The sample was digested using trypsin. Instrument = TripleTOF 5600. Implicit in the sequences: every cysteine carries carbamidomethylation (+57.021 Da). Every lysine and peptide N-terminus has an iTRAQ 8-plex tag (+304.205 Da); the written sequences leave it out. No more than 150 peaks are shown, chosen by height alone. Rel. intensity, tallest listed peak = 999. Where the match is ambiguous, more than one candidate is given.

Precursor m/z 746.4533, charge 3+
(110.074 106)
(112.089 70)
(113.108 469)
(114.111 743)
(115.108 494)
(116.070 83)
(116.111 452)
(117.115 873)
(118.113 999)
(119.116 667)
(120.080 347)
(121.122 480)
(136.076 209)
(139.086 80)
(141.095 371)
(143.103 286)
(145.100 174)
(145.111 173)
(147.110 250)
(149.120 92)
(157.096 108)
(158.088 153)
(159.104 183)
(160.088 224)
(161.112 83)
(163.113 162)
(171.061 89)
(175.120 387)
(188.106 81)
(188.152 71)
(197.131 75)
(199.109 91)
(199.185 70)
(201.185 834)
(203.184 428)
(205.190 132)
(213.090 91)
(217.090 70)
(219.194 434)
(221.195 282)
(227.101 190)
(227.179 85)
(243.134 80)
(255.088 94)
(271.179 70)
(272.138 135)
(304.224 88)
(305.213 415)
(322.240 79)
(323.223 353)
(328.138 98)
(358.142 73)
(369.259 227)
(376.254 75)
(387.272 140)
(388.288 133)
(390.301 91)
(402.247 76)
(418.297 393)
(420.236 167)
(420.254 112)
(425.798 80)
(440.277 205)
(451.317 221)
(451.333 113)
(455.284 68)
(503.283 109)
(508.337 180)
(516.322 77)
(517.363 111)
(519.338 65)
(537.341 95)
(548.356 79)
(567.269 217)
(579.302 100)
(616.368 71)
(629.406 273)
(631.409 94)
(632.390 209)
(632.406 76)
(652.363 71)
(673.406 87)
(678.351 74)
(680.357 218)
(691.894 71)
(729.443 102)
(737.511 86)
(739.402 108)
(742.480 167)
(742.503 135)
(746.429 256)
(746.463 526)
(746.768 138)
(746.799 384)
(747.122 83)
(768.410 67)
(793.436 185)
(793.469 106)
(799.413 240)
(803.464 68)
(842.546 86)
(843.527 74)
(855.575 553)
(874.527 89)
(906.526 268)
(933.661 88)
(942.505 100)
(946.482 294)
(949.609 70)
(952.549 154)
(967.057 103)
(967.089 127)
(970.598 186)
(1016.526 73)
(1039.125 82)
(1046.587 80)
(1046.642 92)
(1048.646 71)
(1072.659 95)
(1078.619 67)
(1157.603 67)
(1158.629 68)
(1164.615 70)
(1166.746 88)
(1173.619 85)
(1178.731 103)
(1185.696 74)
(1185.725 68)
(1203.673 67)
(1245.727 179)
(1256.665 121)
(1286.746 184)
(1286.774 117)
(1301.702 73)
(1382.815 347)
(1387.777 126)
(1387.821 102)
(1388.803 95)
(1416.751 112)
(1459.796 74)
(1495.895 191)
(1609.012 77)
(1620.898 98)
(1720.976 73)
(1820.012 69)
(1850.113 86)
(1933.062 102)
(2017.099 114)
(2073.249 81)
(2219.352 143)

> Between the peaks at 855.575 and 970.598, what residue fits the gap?
The peaks are 115.023 apart, matching aspartate (D) with residue mass 115.027.

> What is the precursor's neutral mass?
Taking the proton mass 1.00728 off the m/z and then multiplying by 3 gives 2236.338 Da.

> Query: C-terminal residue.
Arginine, symbol R.

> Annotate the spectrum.
y1 +R (175.12), y3 +VL (387.27), y4 +E (516.32), y5 +L (629.41), y6 +I (742.48), y7 +L (855.58), y8 +D (970.60), y10 +NT (1185.70), y11 +T (1286.75), y12 +T (1387.78), b1 +K (737.51), b1++ (369.26), b2++ +L (425.80), b5 +TTN (1166.75), b7 +TD (1382.82), b8 +L (1495.90), b9 +I (1609.01), y2-NH3 (271.18), b12-NH3++ (967.09), precursor+++ (746.46), immonium R-NH3 (112.09), whole tag (305.21), tag reporter (113.11), tag reporter (114.11), tag reporter (115.11), tag reporter (116.11), tag reporter (117.12), tag reporter (118.11), tag reporter (119.12), tag reporter (121.12), precursor+++ isotope (746.80)

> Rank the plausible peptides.
KLTTNTDLILEVLR
Confidence: high
Close rivals: none close